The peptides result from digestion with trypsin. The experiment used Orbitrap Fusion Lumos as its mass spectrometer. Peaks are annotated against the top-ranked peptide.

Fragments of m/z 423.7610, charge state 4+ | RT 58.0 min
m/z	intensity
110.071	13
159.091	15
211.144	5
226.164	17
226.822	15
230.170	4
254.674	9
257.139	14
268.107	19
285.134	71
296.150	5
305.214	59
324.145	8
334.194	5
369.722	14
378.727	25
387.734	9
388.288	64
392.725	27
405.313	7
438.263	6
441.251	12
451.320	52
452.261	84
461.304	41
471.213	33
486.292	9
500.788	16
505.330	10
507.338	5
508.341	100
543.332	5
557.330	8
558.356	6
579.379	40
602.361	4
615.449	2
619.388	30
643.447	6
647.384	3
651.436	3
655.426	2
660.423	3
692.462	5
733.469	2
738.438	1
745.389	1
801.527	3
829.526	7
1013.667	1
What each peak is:
mz,ion
451.320,y1
226.164,y1++
508.341,y2
254.674,y2++
579.379,y3
692.462,y4
285.134,b2
471.213,b3
452.261,b4++
500.788,b5++
334.194,b5+++
557.330,b6++
257.139,a2
211.144,int(PL)
296.150,int(HW-CO)
324.145,int(HW)
619.388,int(WK(+304.21))
643.447,int(K(+304.21)PL)
829.526,int(WK(+304.21)PL)
110.071,Imm-H
159.091,Imm-W
305.214,whole tag
Peptide: FHWK(+304.21)PLAGK(+304.21)
Confidence: 99%
Calculated mass: 1691.0168 Da
Matched intensity: 67%
Bonds covered: 7 of 8
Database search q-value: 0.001